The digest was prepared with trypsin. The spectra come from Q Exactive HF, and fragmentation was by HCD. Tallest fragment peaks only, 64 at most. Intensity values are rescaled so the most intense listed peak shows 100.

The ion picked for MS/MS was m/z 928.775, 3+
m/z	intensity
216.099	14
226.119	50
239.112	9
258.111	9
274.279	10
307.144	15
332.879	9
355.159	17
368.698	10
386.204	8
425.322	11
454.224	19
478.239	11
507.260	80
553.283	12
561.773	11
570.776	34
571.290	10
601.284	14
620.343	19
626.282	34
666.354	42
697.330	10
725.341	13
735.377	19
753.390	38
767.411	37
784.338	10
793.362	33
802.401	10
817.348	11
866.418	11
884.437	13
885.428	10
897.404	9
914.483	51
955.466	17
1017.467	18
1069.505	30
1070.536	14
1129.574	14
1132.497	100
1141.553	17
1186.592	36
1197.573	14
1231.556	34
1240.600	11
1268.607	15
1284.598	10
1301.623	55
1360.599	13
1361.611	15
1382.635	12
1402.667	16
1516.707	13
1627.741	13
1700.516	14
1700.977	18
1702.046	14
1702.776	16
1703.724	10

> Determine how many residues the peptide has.
27 residues in total.

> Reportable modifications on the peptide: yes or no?
Yes, as follows: deamidation on N17 and carbamidomethylation on C24.

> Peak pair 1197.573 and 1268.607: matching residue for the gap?
With a residue mass of 71.037, alanine (A) matches the gap of 71.034.

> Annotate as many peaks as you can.
507.260 (y4), 620.343 (y5 +I), 767.411 (y6 +F), 914.483 (y7 +F), 1129.574 (y9 +SQ), 1186.592 (y10 +G), 1301.623 (y11 +N[+0.9840]), 1402.667 (y12 +T), 1516.707 (y13 +N), 239.112 (b2 +HT), 553.283 (b6), 666.354 (b7 +L), 753.390 (b8 +S), 884.437 (b9 +M), 955.466 (b10 +A), 478.239 (b10²⁺), 1069.505 (b11 +N), 570.776 (b12²⁺ +A), 1197.573 (b13 +G), 1268.607 (b14 +A), 1382.635 (b15 +N), 1284.598 (y11-NH3), 1627.741 (y15-NH3), 735.377 (b8-H2O), 866.418 (b9-H2O), 561.773 (b12-H2O²⁺), 626.282 (b14-NH3²⁺), 216.099 (internal NT)

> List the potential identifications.
HTGSGILSMANAGANTN[+0.9840]GSQFFIC[+57.0215]TVK
Confidence: confident, 99%

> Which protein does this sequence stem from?
Peptidyl-prolyl cis-trans isomerase (Cyp1, P25007), residues 155 to 181; it is shared, with other genes numbering 1.

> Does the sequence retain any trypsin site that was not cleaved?
Missed cleavages: none.

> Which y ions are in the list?
y4, y5, y6, y7, y9, y10, y11, y12 and y13.

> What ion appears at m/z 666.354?
Identity of m/z 666.354: b7 - the first 7 residues (HTGSGIL), charge 1+.